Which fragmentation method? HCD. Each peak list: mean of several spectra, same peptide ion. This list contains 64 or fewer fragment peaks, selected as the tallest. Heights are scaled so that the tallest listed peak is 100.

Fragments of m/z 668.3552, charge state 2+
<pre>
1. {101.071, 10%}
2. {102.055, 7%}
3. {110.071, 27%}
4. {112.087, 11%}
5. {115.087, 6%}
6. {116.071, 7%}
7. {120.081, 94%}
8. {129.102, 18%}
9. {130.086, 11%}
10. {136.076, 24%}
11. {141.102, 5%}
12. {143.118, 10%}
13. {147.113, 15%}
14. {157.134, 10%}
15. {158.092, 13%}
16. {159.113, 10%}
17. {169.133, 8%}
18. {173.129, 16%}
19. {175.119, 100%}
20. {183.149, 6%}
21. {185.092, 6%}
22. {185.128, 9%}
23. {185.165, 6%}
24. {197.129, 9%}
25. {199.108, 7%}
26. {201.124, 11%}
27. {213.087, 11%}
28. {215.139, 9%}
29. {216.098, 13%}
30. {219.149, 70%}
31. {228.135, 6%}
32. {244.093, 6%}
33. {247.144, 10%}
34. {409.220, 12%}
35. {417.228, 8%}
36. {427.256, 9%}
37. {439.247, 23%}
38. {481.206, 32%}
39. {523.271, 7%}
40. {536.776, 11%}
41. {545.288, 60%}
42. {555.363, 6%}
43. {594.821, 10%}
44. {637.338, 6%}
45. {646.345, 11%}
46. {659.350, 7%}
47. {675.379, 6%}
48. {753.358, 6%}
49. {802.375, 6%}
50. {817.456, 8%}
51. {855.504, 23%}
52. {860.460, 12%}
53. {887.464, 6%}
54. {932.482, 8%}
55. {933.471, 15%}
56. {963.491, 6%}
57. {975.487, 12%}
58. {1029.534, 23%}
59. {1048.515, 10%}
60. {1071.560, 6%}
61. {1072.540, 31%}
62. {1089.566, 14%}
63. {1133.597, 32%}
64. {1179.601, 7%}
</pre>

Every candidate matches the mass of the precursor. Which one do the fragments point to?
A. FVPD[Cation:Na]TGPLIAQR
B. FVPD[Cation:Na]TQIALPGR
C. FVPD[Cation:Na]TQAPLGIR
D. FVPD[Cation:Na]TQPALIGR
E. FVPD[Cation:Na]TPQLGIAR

It's C: FVPD[Cation:Na]TQAPLGIR. Matched b and y ions per candidate: 7 for A, 7 for B, 9 for C, 7 for D and 7 for E.

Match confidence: confident
Assignments: imm(Q) 101.07; imm(R-NH3) 112.09; imm(F) 120.08; y1-NH3 158.09; VP-CO internal 169.13; y1 175.12; VP internal 197.13; a2 219.15; b2 247.14; b4 481.21; y10-NH3++ 536.78; y10++ 545.29; y5 555.36; y11++ 594.82; prec-H2O++ 659.35; y8 855.50; y9-NH3 975.49; b10 1048.52; y10-H2O 1071.56; y10-NH3 1072.54; y10 1089.57